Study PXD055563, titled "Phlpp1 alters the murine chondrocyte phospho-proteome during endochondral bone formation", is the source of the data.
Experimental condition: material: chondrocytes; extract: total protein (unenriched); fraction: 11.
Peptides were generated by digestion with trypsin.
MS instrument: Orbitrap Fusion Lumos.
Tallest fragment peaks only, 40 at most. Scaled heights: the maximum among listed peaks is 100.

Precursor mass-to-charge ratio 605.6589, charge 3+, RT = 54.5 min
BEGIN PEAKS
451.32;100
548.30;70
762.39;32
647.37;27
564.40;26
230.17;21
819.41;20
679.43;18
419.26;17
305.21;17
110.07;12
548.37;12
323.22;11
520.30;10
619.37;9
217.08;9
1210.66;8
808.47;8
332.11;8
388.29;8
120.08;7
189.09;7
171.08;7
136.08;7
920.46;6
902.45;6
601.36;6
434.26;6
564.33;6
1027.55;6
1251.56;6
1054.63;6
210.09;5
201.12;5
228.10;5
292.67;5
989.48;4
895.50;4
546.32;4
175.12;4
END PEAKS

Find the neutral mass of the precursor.
Computed: 1813.955 Da. Method: (m/z − 1.00728) × 3.

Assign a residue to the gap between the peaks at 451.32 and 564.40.
That is a gap of 113.08, so it matches leucine or isoleucine (L/I) (residue mass 113.08).

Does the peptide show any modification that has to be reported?
Reportable modification: yes; a TMTpro tag on the N-terminus, deamidation on N4 and a TMTpro tag on K11.

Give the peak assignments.
* 451.32 = y1
* 548.30 = b2
* 762.39 = b4
* 647.37 = b3
* 564.40 = y2
* 819.41 = b5
* 679.43 = y3
* 419.26 = b1
* 305.21 = intact tag
* 520.30 = a2
* 619.37 = a3
* 217.08 = int SE
* 808.47 = y4
* 332.11 = int SED
* 189.09 = int TS
* 171.08 = int TS-H2O
* 920.46 = b6
* 902.45 = b6-H2O
* 1251.56 = b9
* 989.48 = b7-H2O
* 895.50 = y5

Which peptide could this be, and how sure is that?
[TMTpro]-NEVN[Deamidated]GTSEDIK[TMTpro], secure, 99%